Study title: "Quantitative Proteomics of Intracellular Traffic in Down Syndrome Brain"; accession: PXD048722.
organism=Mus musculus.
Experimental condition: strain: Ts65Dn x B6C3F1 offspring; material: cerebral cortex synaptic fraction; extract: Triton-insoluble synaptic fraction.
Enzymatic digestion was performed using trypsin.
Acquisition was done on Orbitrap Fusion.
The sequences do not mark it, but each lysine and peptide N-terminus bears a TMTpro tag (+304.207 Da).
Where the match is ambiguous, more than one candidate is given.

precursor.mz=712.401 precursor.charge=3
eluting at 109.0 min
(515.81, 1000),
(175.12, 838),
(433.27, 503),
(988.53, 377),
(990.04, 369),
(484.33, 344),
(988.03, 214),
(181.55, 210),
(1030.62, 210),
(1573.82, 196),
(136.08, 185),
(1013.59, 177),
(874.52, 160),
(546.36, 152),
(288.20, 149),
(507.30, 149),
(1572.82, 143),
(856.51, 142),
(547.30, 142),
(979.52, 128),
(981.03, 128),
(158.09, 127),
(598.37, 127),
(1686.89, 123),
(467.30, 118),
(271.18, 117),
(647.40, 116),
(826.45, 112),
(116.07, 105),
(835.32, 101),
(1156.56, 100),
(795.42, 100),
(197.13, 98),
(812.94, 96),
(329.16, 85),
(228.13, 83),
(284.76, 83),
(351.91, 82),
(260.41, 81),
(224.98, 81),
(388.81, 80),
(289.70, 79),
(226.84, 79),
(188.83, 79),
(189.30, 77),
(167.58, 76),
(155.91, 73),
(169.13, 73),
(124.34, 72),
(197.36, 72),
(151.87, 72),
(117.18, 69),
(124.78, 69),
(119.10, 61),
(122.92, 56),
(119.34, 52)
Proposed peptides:
#1 QITQNTDYRLNPVLR (99%)
PTMs: only the fixed ones
Elemental formula: C87[13C]7H156N26[15N]2O28
Theoretical neutral mass: 2134.1819 Da
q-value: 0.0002
Protein match: Golgi apparatus protein 1 (Glg1, Q61543)
Observed mass: 2134.181 Da
What each peak is:
(515.81, 1000) y8++,
(175.12, 838) y1,
(433.27, 503) b1,
(988.53, 377) ?,
(990.04, 369) ?,
(484.33, 344) y4,
(988.03, 214) ?,
(181.55, 210) ?,
(1030.62, 210) y8,
(1573.82, 196) y13-NH3 13C,
(136.08, 185) Imm-Y,
(1013.59, 177) y8-NH3,
(874.52, 160) ?,
(546.36, 152) b2,
(288.20, 149) y2,
(507.30, 149) y8-NH3++,
(1572.82, 143) y13-NH3,
(856.51, 142) ?,
(547.30, 142) int YRLN,
(979.52, 128) ?,
(981.03, 128) ?,
(158.09, 127) y1-NH3,
(598.37, 127) y5,
(1686.89, 123) ?,
(467.30, 118) y4-NH3,
(271.18, 117) y2-NH3,
(647.40, 116) b3,
(826.45, 112) b11++,
(116.07, 105) ?,
(835.32, 101) ?,
(1156.56, 100) ?,
(795.42, 100) y13++,
(197.13, 98) int PV,
(812.94, 96) ?,
(329.16, 85) ?,
(228.13, 83) int LN,
(284.76, 83) ?,
(351.91, 82) ?,
(260.41, 81) ?,
(224.98, 81) ?,
(388.81, 80) ?,
(289.70, 79) ?,
(226.84, 79) ?,
(188.83, 79) ?,
(189.30, 77) ?,
(167.58, 76) ?,
(155.91, 73) ?,
(169.13, 73) int PV-CO,
(124.34, 72) ?,
(197.36, 72) ?,
(151.87, 72) ?,
(117.18, 69) ?,
(124.78, 69) ?,
(119.10, 61) ?,
(122.92, 56) ?,
(119.34, 52) ?